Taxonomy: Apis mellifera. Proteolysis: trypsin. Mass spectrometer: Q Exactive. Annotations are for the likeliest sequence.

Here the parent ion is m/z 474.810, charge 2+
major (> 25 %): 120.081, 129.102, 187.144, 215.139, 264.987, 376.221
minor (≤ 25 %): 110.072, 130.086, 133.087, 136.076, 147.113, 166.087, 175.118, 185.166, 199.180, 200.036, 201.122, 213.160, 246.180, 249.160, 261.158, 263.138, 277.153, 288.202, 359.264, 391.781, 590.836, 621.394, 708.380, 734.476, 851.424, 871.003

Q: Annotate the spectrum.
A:
147.113 y1 +K
246.180 y2 +V
359.264 y3 +L
621.394 y5 +YV
734.476 y6 +I
215.139 b2 +TL
129.102 y1-H2O
130.086 y1-NH3
187.144 a2
185.166 int VL-CO
213.160 int VL
249.160 int IY-CO
263.138 int YV
277.153 int IY
376.221 int IYV
136.076 imm(Y)

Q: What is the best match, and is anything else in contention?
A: TLIYVLVK
Probability correct: 99%

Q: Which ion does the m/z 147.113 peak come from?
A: For m/z 147.113, the assignment is y1: the last residue (K), charge 1+.

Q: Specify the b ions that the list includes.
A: b2.

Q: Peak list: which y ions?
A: y1, y2, y3, y5 and y6.

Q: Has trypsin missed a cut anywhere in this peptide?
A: No, none.